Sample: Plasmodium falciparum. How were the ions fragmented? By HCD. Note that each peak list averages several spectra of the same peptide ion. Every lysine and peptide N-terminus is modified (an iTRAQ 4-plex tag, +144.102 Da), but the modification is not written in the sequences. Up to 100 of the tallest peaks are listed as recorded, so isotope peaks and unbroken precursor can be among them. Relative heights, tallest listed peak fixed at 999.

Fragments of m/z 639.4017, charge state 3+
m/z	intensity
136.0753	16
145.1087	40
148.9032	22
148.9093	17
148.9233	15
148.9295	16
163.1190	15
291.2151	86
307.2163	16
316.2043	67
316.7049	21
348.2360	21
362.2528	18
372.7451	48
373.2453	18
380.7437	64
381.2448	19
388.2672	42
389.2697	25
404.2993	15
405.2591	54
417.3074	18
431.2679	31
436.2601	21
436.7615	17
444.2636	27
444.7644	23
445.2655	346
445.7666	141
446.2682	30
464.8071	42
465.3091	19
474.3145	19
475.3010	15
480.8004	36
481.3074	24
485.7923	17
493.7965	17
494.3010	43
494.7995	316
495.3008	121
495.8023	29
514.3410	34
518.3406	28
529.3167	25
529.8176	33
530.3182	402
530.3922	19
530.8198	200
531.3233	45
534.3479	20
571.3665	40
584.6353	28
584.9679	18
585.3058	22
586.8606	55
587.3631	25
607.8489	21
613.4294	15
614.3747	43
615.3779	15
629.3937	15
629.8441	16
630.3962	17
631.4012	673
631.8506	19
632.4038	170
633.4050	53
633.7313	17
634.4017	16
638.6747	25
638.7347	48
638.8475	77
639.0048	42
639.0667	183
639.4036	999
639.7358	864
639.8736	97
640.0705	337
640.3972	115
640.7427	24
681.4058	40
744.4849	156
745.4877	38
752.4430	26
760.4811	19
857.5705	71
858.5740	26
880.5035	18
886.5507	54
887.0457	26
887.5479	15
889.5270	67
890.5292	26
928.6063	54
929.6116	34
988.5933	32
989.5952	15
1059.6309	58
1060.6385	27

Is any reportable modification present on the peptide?
No.

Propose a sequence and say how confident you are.
KITEEVAIIPSKR (0.99)

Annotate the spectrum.
y3+ 534.3479
y4+ 631.4012
y4++ 316.2043
y5+ 744.4849
y5++ 372.7451
y6+ 857.5705
y7+ 928.6063
y7++ 464.8071
y8++ 514.3410
b1+ 417.3074
b2+ 530.3922
b4+ 760.4811
b4++ 380.7437
b5+ 889.5270
b5++ 445.2655
b6+ 988.5933
b6++ 494.7995
b7+ 1059.6309
b7++ 530.3182
b8++ 586.8606
y4-NH3+ 614.3747
b3-H2O+ 613.4294
b3-H2O++ 307.2163
b5-H2O++ 436.2601
b6-H2O++ 485.7923
parent-NH3+++ 633.7313
parent+++ 639.4036
cleaved tag 145.1087
y4++ isotope 316.7049
y5++ isotope 373.2453
b4++ isotope 381.2448
b5-H2O++ isotope 436.7615
b5++ isotope 445.7666
b5++ 2nd isotope 446.2682
y7++ isotope 465.3091
b6++ isotope 495.3008
b6++ 2nd isotope 495.8023
b7++ isotope 530.8198
b7++ 2nd isotope 531.3233
b8++ isotope 587.3631
y4-NH3+ isotope 615.3779
y4+ isotope 632.4038
y4+ 2nd isotope 633.4050
y4+ 3rd isotope 634.4017
parent+++ isotope 639.7358
parent+++ 2nd isotope 640.0705
parent+++ 3rd isotope 640.3972
y5+ isotope 745.4877
y6+ isotope 858.5740
b5+ isotope 890.5292
y7+ isotope 929.6116
b6+ isotope 989.5952
b7+ isotope 1060.6385

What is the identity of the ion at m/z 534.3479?
What appears at m/z 534.3479 is y3+, namely the last 3 residues (SKR), charge 1+.

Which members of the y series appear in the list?
y3, y4, y5, y6, y7 and y8.